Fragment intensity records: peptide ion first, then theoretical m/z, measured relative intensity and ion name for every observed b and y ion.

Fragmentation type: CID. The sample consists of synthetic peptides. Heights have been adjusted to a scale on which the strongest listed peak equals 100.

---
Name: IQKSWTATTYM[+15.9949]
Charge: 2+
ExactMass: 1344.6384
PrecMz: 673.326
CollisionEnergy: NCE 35
peaks:
  242.150: 30  # b2
  322.182: 5  # b5^2
  329.117: 50  # y2
  370.245: 9  # b3
  430.164: 48  # y3
  457.277: 25  # b4
  458.748: 5  # b8^2
  509.272: 9  # b9^2
  531.212: 91  # y4
  552.755: 100  # y9^2
  590.803: 45  # b10^2
  602.249: 59  # y5
  616.784: 98  # y10^2
  643.356: 64  # b5
  703.297: 52  # y6
  744.404: 68  # b6
  815.441: 100  # b7
  889.376: 27  # y7
  916.489: 70  # b8
  976.408: 34  # y8
  1017.536: 41  # b9
  1104.503: 93  # y9
  1180.600: 57  # b10
  1232.562: 16  # y10

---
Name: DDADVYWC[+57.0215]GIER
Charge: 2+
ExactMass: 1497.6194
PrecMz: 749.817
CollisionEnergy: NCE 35
peaks:
  231.061: 2  # b2
  302.098: 4  # b3
  304.162: 5  # y2
  417.246: 18  # y3
  474.267: 17  # y4
  516.194: 33  # b5
  599.271: 2  # y9^2
  634.298: 39  # y5
  679.257: 28  # b6
  692.304: 2  # y11^2
  820.377: 55  # y6
  865.336: 18  # b7
  983.440: 100  # y7
  1025.367: 14  # b8
  1082.388: 15  # b9
  1195.472: 9  # b10
  1197.536: 6  # y9
  1268.573: 2  # y10
  1324.515: 4  # b11

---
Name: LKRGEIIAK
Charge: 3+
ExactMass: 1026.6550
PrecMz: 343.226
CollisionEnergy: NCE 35
peaks:
  147.113: 14  # y1
  199.647: 5  # b3^2
  218.150: 8  # y2
  222.663: 1  # y4^2
  228.158: 1  # b4^2
  242.186: 2  # b2
  292.679: 8  # b5^2
  331.234: 30  # y3
  349.221: 9  # b6^2
  393.745: 38  # y7^2
  398.287: 2  # b3
  405.763: 22  # b7^2
  441.282: 29  # b8^2
  444.318: 7  # y4
  455.309: 1  # b4
  457.793: 100  # y8^2
  584.352: 5  # b5
  697.436: 6  # b6